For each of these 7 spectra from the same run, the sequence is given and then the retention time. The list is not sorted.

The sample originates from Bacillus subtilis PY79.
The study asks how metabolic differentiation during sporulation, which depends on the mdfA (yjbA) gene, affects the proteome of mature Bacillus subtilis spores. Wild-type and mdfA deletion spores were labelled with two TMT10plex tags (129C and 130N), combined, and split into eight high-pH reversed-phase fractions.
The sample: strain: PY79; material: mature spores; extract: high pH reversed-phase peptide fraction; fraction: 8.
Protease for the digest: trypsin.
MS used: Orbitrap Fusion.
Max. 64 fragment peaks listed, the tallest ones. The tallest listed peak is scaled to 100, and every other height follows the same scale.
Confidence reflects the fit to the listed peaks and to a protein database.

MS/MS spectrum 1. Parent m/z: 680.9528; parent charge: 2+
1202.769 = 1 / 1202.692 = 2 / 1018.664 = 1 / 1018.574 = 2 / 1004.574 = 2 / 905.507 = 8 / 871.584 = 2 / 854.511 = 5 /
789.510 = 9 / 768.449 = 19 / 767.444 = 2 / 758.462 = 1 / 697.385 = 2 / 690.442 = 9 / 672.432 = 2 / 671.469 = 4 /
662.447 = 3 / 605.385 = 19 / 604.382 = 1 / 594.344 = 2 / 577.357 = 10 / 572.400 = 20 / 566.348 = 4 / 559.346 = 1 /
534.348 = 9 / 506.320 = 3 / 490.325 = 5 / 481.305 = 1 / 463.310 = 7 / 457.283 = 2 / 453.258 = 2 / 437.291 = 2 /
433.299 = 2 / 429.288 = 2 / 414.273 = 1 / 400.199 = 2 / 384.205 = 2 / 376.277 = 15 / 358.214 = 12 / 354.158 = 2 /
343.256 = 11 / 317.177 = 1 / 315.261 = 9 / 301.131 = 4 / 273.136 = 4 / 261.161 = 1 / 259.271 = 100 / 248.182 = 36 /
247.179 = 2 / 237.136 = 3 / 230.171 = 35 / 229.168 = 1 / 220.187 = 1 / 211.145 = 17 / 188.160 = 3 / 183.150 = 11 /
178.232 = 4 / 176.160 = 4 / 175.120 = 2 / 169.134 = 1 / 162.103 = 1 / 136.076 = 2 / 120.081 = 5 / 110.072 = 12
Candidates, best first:
- [TMT6plex]-LFSIVPVK[TMT6plex] 99%
Peaks accounted for:
1202.769 = 1 ? / 1202.692 = 2 ? / 1018.664 = 1 y7 / 1018.574 = 2 ? / 1004.574 = 2 ? / 905.507 = 8 ? / 871.584 = 2 y6 / 854.511 = 5 ? /
789.510 = 9 b5 / 768.449 = 19 ? / 767.444 = 2 ? / 758.462 = 1 ? / 697.385 = 2 ? / 690.442 = 9 b4 / 672.432 = 2 ? / 671.469 = 4 y4 /
662.447 = 3 a4 / 605.385 = 19 ? / 604.382 = 1 ? / 594.344 = 2 ? / 577.357 = 10 b3 / 572.400 = 20 y3 / 566.348 = 4 ? / 559.346 = 1 b3-H2O /
534.348 = 9 ? / 506.320 = 3 ? / 490.325 = 5 b2 / 481.305 = 1 ? / 463.310 = 7 ? / 457.283 = 2 ? / 453.258 = 2 ? / 437.291 = 2 ? /
433.299 = 2 ? / 429.288 = 2 ? / 414.273 = 1 ? / 400.199 = 2 ? / 384.205 = 2 ? / 376.277 = 15 y1 / 358.214 = 12 ? / 354.158 = 2 ? /
343.256 = 11 b1 / 317.177 = 1 ? / 315.261 = 9 a1 / 301.131 = 4 ? / 273.136 = 4 ? / 261.161 = 1 ? / 259.271 = 100 ? / 248.182 = 36 ? /
247.179 = 2 ? / 237.136 = 3 ? / 230.171 = 35 cleaved tag / 229.168 = 1 ? / 220.187 = 1 ? / 211.145 = 17 ? / 188.160 = 3 ? / 183.150 = 11 ? /
178.232 = 4 ? / 176.160 = 4 ? / 175.120 = 2 ? / 169.134 = 1 ? / 162.103 = 1 ? / 136.076 = 2 ? / 120.081 = 5 F immonium / 110.072 = 12 ?
Elution time: 87.3 minutes

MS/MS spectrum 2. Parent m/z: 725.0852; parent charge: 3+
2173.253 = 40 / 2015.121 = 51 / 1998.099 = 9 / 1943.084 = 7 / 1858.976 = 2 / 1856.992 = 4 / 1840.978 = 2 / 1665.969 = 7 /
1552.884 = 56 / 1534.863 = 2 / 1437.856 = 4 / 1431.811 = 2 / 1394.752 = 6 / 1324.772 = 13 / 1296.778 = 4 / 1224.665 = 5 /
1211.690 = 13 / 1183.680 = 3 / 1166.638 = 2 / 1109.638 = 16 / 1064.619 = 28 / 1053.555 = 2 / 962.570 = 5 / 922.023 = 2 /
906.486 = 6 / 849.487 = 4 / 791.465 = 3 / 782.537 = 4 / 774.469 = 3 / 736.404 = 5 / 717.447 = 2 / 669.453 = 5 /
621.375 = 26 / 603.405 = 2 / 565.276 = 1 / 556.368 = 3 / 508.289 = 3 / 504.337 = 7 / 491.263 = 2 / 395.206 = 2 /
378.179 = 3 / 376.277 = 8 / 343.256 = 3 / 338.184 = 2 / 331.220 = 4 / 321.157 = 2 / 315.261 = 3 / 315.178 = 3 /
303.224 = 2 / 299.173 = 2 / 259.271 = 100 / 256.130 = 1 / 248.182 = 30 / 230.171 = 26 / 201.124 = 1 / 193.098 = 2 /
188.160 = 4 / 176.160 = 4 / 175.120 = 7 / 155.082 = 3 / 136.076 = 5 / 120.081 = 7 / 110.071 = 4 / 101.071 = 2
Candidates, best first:
- [TMT6plex]-TFNK[TMT6plex]DFLIDLIGYR 99%
Peaks accounted for:
2173.253 = 40 prec / 2015.121 = 51 ? / 1998.099 = 9 ? / 1943.084 = 7 ? / 1858.976 = 2 ? / 1856.992 = 4 ? / 1840.978 = 2 ? / 1665.969 = 7 b10 /
1552.884 = 56 b9 / 1534.863 = 2 b9-H2O / 1437.856 = 4 b8 / 1431.811 = 2 ? / 1394.752 = 6 ? / 1324.772 = 13 b7 / 1296.778 = 4 a7 / 1224.665 = 5 y10 /
1211.690 = 13 b6 / 1183.680 = 3 ? / 1166.638 = 2 ? / 1109.638 = 16 y9 / 1064.619 = 28 b5 / 1053.555 = 2 ? / 962.570 = 5 y8 / 922.023 = 2 y13^2 /
906.486 = 6 ? / 849.487 = 4 y7 / 791.465 = 3 y11^2 / 782.537 = 4 ? / 774.469 = 3 ? / 736.404 = 5 y6 / 717.447 = 2 ? / 669.453 = 5 ? /
621.375 = 26 y5 / 603.405 = 2 ? / 565.276 = 1 ? / 556.368 = 3 ? / 508.289 = 3 y4 / 504.337 = 7 ? / 491.263 = 2 y4-NH3 / 395.206 = 2 y3 /
378.179 = 3 y3-NH3 / 376.277 = 8 ? / 343.256 = 3 ? / 338.184 = 2 y2 / 331.220 = 4 b1 / 321.157 = 2 y2-NH3 / 315.261 = 3 ? / 315.178 = 3 ? /
303.224 = 2 a1 / 299.173 = 2 ? / 259.271 = 100 ? / 256.130 = 1 ? / 248.182 = 30 ? / 230.171 = 26 cleaved tag / 201.124 = 1 ? / 193.098 = 2 ? /
188.160 = 4 ? / 176.160 = 4 ? / 175.120 = 7 y1 / 155.082 = 3 ? / 136.076 = 5 Y immonium / 120.081 = 7 F immonium / 110.071 = 4 ? / 101.071 = 2 ?
Elution time: 102.8 minutes

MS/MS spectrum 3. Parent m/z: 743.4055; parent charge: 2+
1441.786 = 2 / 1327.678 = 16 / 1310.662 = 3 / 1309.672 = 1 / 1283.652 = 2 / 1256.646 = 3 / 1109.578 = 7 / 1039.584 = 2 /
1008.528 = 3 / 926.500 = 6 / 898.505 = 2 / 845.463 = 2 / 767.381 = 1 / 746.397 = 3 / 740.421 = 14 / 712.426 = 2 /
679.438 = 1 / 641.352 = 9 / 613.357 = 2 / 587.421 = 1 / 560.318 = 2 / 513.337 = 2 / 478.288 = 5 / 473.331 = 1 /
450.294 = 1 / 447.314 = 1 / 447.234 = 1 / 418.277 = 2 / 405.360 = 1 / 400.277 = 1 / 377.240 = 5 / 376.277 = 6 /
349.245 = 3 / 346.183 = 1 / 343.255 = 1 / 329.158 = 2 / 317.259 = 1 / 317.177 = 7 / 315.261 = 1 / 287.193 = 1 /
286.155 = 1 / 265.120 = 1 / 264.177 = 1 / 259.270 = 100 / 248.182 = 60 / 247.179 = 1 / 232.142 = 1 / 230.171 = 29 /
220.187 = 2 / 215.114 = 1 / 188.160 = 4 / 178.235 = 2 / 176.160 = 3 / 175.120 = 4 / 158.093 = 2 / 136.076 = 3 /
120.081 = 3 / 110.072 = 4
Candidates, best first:
- [TMT6plex]-FTYVWLTNGR 99%
Peaks accounted for:
1441.786 = 2 ? / 1327.678 = 16 ? / 1310.662 = 3 ? / 1309.672 = 1 ? / 1283.652 = 2 ? / 1256.646 = 3 ? / 1109.578 = 7 y9 / 1039.584 = 2 b6 /
1008.528 = 3 y8 / 926.500 = 6 b5 / 898.505 = 2 a5 / 845.463 = 2 y7 / 767.381 = 1 ? / 746.397 = 3 y6 / 740.421 = 14 b4 / 712.426 = 2 a4 /
679.438 = 1 ? / 641.352 = 9 b3 / 613.357 = 2 a3 / 587.421 = 1 ? / 560.318 = 2 y5 / 513.337 = 2 ? / 478.288 = 5 b2 / 473.331 = 1 ? /
450.294 = 1 a2 / 447.314 = 1 ? / 447.234 = 1 y4 / 418.277 = 2 ? / 405.360 = 1 ? / 400.277 = 1 ? / 377.240 = 5 b1 / 376.277 = 6 ? /
349.245 = 3 a1 / 346.183 = 1 y3 / 343.255 = 1 ? / 329.158 = 2 y3-NH3 / 317.259 = 1 ? / 317.177 = 7 ? / 315.261 = 1 ? / 287.193 = 1 ? /
286.155 = 1 ? / 265.120 = 1 ? / 264.177 = 1 ? / 259.270 = 100 ? / 248.182 = 60 ? / 247.179 = 1 ? / 232.142 = 1 y2 / 230.171 = 29 cleaved tag /
220.187 = 2 ? / 215.114 = 1 y2-NH3 / 188.160 = 4 ? / 178.235 = 2 ? / 176.160 = 3 ? / 175.120 = 4 y1 / 158.093 = 2 y1-NH3 / 136.076 = 3 Y immonium /
120.081 = 3 F immonium / 110.072 = 4 ?
Elution time: 77.5 minutes

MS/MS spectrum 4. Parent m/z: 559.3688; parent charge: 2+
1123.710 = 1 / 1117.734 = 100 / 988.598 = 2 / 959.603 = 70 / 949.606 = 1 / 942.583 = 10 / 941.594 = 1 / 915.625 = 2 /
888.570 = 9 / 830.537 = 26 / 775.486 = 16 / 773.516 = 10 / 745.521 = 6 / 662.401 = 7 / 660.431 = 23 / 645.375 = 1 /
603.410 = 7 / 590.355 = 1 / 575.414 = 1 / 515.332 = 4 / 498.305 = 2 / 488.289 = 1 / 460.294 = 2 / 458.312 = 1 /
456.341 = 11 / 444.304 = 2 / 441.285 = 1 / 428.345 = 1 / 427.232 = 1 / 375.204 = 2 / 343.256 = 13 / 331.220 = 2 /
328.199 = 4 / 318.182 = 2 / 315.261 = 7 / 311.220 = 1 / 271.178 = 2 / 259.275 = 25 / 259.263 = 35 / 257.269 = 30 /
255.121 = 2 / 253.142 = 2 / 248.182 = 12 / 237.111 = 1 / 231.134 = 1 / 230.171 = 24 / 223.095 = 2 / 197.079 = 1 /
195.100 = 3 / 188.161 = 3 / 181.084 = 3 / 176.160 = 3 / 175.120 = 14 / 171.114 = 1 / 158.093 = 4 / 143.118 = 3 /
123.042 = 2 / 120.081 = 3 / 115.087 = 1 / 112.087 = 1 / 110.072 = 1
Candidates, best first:
- [TMT6plex]-LLFGLGIR 99%
Peaks accounted for:
1123.710 = 1 ? / 1117.734 = 100 prec / 988.598 = 2 ? / 959.603 = 70 ? / 949.606 = 1 ? / 942.583 = 10 ? / 941.594 = 1 ? / 915.625 = 2 ? /
888.570 = 9 ? / 830.537 = 26 b6 / 775.486 = 16 y7 / 773.516 = 10 b5 / 745.521 = 6 a5 / 662.401 = 7 y6 / 660.431 = 23 b4 / 645.375 = 1 y6-NH3 /
603.410 = 7 b3 / 590.355 = 1 ? / 575.414 = 1 a3 / 515.332 = 4 y5 / 498.305 = 2 y5-NH3 / 488.289 = 1 ? / 460.294 = 2 ? / 458.312 = 1 y4 /
456.341 = 11 b2 / 444.304 = 2 ? / 441.285 = 1 y4-NH3 / 428.345 = 1 a2 / 427.232 = 1 ? / 375.204 = 2 internal FGLG / 343.256 = 13 b1 / 331.220 = 2 ? /
328.199 = 4 y3-NH3 / 318.182 = 2 internal LFG / 315.261 = 7 a1 / 311.220 = 1 ? / 271.178 = 2 y2-NH3 / 259.275 = 25 ? / 259.263 = 35 ? / 257.269 = 30 ? /
255.121 = 2 ? / 253.142 = 2 ? / 248.182 = 12 ? / 237.111 = 1 ? / 231.134 = 1 ? / 230.171 = 24 cleaved tag / 223.095 = 2 ? / 197.079 = 1 ? /
195.100 = 3 ? / 188.161 = 3 ? / 181.084 = 3 ? / 176.160 = 3 ? / 175.120 = 14 y1 / 171.114 = 1 ? / 158.093 = 4 y1-NH3 / 143.118 = 3 ? /
123.042 = 2 ? / 120.081 = 3 F immonium / 115.087 = 1 ? / 112.087 = 1 R-NH3 immonium / 110.072 = 1 ?
Elution time: 89.6 minutes

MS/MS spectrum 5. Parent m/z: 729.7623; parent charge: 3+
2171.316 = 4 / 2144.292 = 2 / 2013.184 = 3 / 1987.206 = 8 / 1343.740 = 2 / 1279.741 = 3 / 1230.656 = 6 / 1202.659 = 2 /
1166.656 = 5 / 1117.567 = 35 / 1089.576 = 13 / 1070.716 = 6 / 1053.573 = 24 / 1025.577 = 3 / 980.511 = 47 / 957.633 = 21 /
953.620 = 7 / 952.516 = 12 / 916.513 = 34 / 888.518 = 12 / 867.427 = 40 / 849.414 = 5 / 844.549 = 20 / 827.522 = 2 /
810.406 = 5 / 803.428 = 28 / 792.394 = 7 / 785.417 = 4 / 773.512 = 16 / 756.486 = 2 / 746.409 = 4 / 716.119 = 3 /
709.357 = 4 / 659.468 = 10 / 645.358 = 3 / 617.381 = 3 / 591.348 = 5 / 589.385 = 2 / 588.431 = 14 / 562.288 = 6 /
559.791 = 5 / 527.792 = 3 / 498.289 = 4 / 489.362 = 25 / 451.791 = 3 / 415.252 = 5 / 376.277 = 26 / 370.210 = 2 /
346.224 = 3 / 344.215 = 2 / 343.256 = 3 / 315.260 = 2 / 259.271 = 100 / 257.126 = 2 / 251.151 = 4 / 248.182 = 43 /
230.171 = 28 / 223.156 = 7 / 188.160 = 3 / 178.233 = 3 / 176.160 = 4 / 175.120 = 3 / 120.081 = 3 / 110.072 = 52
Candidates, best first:
- [TMT6plex]-NAM[Oxidation]FTGIHILANAVLK[TMT6plex] 99%
Peaks accounted for:
2171.316 = 4 ? / 2144.292 = 2 ? / 2013.184 = 3 ? / 1987.206 = 8 ? / 1343.740 = 2 b10 / 1279.741 = 3 b10-CH4SO / 1230.656 = 6 b9 / 1202.659 = 2 a9 /
1166.656 = 5 b9-CH4SO / 1117.567 = 35 b8 / 1089.576 = 13 a8 / 1070.716 = 6 y8 / 1053.573 = 24 b8-CH4SO / 1025.577 = 3 ? / 980.511 = 47 b7 / 957.633 = 21 y7 /
953.620 = 7 ? / 952.516 = 12 a7 / 916.513 = 34 b7-CH4SO / 888.518 = 12 ? / 867.427 = 40 b6 / 849.414 = 5 b6-H2O / 844.549 = 20 y6 / 827.522 = 2 y6-NH3 /
810.406 = 5 b5 / 803.428 = 28 b6-CH4SO / 792.394 = 7 b5-H2O / 785.417 = 4 ? / 773.512 = 16 y5 / 756.486 = 2 y5-NH3 / 746.409 = 4 b5-CH4SO / 716.119 = 3 ? /
709.357 = 4 b4 / 659.468 = 10 y4 / 645.358 = 3 b4-CH4SO / 617.381 = 3 ? / 591.348 = 5 ? / 589.385 = 2 ? / 588.431 = 14 y3 / 562.288 = 6 b3 /
559.791 = 5 ? / 527.792 = 3 ? / 498.289 = 4 b3-CH4SO / 489.362 = 25 y2 / 451.791 = 3 ? / 415.252 = 5 b2 / 376.277 = 26 y1 / 370.210 = 2 internal LANA /
346.224 = 3 ? / 344.215 = 2 b1 / 343.256 = 3 ? / 315.260 = 2 ? / 259.271 = 100 ? / 257.126 = 2 internal ANA / 251.151 = 4 internal IH / 248.182 = 43 ? /
230.171 = 28 cleaved tag / 223.156 = 7 internal IH-CO / 188.160 = 3 ? / 178.233 = 3 ? / 176.160 = 4 ? / 175.120 = 3 ? / 120.081 = 3 F immonium / 110.072 = 52 H immonium
Elution time: 84.1 minutes

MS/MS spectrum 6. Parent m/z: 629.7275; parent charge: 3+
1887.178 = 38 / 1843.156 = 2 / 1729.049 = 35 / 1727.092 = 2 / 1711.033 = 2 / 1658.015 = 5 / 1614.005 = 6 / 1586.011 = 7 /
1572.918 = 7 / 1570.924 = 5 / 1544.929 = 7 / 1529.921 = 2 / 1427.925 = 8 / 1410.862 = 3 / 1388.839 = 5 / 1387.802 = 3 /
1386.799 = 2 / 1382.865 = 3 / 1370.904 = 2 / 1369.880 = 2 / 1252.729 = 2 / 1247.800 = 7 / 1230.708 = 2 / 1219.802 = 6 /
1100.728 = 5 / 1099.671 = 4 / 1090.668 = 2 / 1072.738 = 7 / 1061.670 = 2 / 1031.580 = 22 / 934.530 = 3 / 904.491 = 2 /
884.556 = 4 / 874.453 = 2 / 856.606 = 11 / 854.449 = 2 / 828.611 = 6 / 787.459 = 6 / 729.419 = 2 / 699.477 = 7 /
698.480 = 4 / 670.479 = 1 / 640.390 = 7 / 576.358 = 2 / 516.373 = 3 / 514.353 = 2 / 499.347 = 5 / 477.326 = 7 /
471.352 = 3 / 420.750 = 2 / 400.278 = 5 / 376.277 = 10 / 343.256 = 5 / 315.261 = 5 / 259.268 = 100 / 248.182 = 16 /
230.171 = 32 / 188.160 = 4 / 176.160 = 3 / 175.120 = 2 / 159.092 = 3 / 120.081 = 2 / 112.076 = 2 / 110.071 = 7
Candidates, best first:
- [TMT6plex]-LGVK[TMT6plex]PFFYTK[TMT6plex] 99%
Peaks accounted for:
1887.178 = 38 prec / 1843.156 = 2 ? / 1729.049 = 35 ? / 1727.092 = 2 ? / 1711.033 = 2 ? / 1658.015 = 5 ? / 1614.005 = 6 ? / 1586.011 = 7 ? /
1572.918 = 7 ? / 1570.924 = 5 ? / 1544.929 = 7 y9 / 1529.921 = 2 ? / 1427.925 = 8 ? / 1410.862 = 3 b8 / 1388.839 = 5 y7 / 1387.802 = 3 ? /
1386.799 = 2 ? / 1382.865 = 3 a8 / 1370.904 = 2 ? / 1369.880 = 2 ? / 1252.729 = 2 ? / 1247.800 = 7 b7 / 1230.708 = 2 ? / 1219.802 = 6 a7 /
1100.728 = 5 b6 / 1099.671 = 4 ? / 1090.668 = 2 ? / 1072.738 = 7 a6 / 1061.670 = 2 ? / 1031.580 = 22 y6 / 934.530 = 3 y5 / 904.491 = 2 ? /
884.556 = 4 ? / 874.453 = 2 ? / 856.606 = 11 b4 / 854.449 = 2 ? / 828.611 = 6 a4 / 787.459 = 6 y4 / 729.419 = 2 ? / 699.477 = 7 ? /
698.480 = 4 ? / 670.479 = 1 ? / 640.390 = 7 y3 / 576.358 = 2 ? / 516.373 = 3 ? / 514.353 = 2 ? / 499.347 = 5 b3 / 477.326 = 7 y2 /
471.352 = 3 a3 / 420.750 = 2 ? / 400.278 = 5 b2 / 376.277 = 10 y1 / 343.256 = 5 b1 / 315.261 = 5 a1 / 259.268 = 100 ? / 248.182 = 16 ? /
230.171 = 32 cleaved tag / 188.160 = 4 ? / 176.160 = 3 ? / 175.120 = 2 ? / 159.092 = 3 ? / 120.081 = 2 F immonium / 112.076 = 2 ? / 110.071 = 7 ?
Elution time: 74.4 minutes

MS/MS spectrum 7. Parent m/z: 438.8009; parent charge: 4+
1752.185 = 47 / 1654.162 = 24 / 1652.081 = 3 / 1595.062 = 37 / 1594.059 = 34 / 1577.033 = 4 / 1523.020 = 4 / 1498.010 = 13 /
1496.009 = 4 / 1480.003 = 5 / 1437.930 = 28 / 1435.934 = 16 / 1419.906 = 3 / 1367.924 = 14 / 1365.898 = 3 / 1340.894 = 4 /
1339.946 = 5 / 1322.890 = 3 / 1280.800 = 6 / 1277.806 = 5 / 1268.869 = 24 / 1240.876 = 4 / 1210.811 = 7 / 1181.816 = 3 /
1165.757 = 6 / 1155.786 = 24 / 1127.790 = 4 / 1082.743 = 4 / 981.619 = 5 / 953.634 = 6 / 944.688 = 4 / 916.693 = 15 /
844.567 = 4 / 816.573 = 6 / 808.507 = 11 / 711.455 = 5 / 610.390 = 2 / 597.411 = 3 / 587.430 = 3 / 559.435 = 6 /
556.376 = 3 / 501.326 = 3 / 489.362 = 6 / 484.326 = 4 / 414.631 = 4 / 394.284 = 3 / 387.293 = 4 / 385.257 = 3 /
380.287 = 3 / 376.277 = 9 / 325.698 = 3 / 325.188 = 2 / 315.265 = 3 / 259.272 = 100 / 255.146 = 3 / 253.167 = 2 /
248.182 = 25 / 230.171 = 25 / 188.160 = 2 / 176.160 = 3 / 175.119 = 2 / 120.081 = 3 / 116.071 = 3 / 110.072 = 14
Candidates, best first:
- [TMT6plex]-K[TMT6plex]K[TMT6plex]PNLVIRP 99%
Peaks accounted for:
1752.185 = 47 prec / 1654.162 = 24 ? / 1652.081 = 3 ? / 1595.062 = 37 ? / 1594.059 = 34 ? / 1577.033 = 4 ? / 1523.020 = 4 ? / 1498.010 = 13 ? /
1496.009 = 4 ? / 1480.003 = 5 ? / 1437.930 = 28 ? / 1435.934 = 16 ? / 1419.906 = 3 ? / 1367.924 = 14 ? / 1365.898 = 3 ? / 1340.894 = 4 ? /
1339.946 = 5 ? / 1322.890 = 3 ? / 1280.800 = 6 ? / 1277.806 = 5 ? / 1268.869 = 24 b5 / 1240.876 = 4 a5 / 1210.811 = 7 ? / 1181.816 = 3 ? /
1165.757 = 6 y8 / 1155.786 = 24 b4 / 1127.790 = 4 a4 / 1082.743 = 4 ? / 981.619 = 5 ? / 953.634 = 6 ? / 944.688 = 4 b2 / 916.693 = 15 a2 /
844.567 = 4 ? / 816.573 = 6 ? / 808.507 = 11 y7 / 711.455 = 5 y6 / 610.390 = 2 ? / 597.411 = 3 y5 / 587.430 = 3 b1 / 559.435 = 6 a1 /
556.376 = 3 ? / 501.326 = 3 ? / 489.362 = 6 ? / 484.326 = 4 y4 / 414.631 = 4 ? / 394.284 = 3 ? / 387.293 = 4 ? / 385.257 = 3 y3 /
380.287 = 3 ? / 376.277 = 9 ? / 325.698 = 3 ? / 325.188 = 2 ? / 315.265 = 3 ? / 259.272 = 100 ? / 255.146 = 3 y2-NH3 / 253.167 = 2 ? /
248.182 = 25 ? / 230.171 = 25 cleaved tag / 188.160 = 2 ? / 176.160 = 3 ? / 175.119 = 2 ? / 120.081 = 3 ? / 116.071 = 3 y1 / 110.072 = 14 ?
Elution time: 43.7 minutes